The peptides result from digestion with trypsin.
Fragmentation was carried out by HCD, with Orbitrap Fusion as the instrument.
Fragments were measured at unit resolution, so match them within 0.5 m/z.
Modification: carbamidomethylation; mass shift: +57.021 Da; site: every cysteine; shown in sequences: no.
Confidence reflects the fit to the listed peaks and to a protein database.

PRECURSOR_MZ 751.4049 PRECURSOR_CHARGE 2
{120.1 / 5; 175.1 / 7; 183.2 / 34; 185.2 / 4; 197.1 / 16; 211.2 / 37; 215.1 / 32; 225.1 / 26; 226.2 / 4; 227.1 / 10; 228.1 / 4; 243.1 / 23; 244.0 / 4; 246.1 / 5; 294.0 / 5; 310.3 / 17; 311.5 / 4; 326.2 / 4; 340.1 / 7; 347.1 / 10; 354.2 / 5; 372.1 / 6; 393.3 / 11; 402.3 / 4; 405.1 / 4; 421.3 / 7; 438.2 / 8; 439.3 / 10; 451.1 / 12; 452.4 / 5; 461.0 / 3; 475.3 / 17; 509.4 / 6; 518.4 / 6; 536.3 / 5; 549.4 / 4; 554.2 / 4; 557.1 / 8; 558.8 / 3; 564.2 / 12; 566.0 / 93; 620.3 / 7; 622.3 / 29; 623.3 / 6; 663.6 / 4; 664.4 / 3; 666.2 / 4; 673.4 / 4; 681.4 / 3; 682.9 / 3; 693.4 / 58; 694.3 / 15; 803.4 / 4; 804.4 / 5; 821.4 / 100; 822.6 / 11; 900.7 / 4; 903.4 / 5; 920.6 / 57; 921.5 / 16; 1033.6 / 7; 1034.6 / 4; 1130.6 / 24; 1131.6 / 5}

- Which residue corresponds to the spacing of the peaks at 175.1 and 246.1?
  Spacing 71.0 -> alanine (A), residue mass 71.0.

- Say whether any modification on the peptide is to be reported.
  No, nothing to report.

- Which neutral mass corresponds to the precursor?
  It comes to 1500.795 Da, via (m/z − 1.00728) × 2.

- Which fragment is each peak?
  175.1 = y_1 | 246.1 = y_2 | 347.1 = y_3 | 475.3 = y_4 | 622.3 = y_5 | 693.4 = y_6 | 821.4 = y_7 | 920.6 = y_8 | 1033.6 = y_9 | 1130.6 = y_10 | 566.0 = y_10^2 | 243.1 = b_2 | 372.1 = b_3 | 681.4 = b_6 | 803.4 = y_7-18 | 804.4 = y_7-17 | 903.4 = y_8-17 | 225.1 = b_2-18 | 354.2 = b_3-18 | 451.1 = b_4-18 | 564.2 = b_5-18 | 215.1 = a_2 | 554.2 = a_5 | 120.1 = F immonium | 623.3 = y_5+i | 694.3 = y_6+i | 822.6 = y_7+i | 921.5 = y_8+i | 1034.6 = y_9+i | 1131.6 = y_10+i

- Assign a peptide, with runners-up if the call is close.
  ELEPLVQAFQTAR (99%)

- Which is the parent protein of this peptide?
  Outer membrane family protein (NS258_15275, A0A147J5C9, Sphingomonas sanguinis), residues 74 to 86; the same sequence is also encoded elsewhere (other genes: 3).

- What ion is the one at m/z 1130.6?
  The peak at m/z 1130.6 is assigned to y_10, which represents the last 10 residues (PLVQAFQTAR), charge 1+.

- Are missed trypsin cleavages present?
  None were missed.